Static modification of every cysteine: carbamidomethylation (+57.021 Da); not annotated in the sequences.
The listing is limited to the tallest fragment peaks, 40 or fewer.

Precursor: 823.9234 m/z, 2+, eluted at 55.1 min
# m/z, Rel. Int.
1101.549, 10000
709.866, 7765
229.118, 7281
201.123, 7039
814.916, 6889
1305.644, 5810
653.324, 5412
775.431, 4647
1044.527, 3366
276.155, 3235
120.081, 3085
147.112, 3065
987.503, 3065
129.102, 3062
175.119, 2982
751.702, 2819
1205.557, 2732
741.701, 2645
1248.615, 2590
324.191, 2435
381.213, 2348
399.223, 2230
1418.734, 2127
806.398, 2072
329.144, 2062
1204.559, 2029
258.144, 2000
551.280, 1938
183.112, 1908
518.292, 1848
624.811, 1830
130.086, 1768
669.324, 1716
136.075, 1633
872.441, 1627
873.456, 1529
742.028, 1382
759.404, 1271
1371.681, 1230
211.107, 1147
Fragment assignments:
  147.112 y1 +K
  276.155 y2 +E
  775.431 y6
  987.503 y8 +PD
  1044.527 y9 +G
  1101.549 y10 +G
  551.280 y10++
  1248.615 y11 +F
  624.811 y11++
  1305.644 y12 +G
  653.324 y12++
  1418.734 y13 +L
  709.866 y13++
  759.404 y14++ +V
  229.118 b2 +EV
  399.223 b4 +LG
  1371.681 b13
  129.102 y1-H2O
  130.086 y1-NH3
  258.144 y2-H2O
  872.441 y7-H2O
  211.107 b2-H2O
  324.191 b3-H2O
  381.213 b4-H2O
  201.123 a2
  814.916 precursor-H2O++
  120.081 imm F
Call: EVLGFGGPDTRLEEK
Chance of being right: 99%
Runners-up: none
Mods: none
Calculated mass: 1645.8312 Da
Share of listed intensity explained: 78%
Bond coverage: 10 of 14
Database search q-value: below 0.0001
Protein's organism: Mus musculus

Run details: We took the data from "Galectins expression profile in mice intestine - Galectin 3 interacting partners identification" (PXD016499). Sample origin: Mus musculus. Sample conditions: strain: C57BL/6; material: jejunum enterocytes. Digest: trypsin. Fragmented using HCD.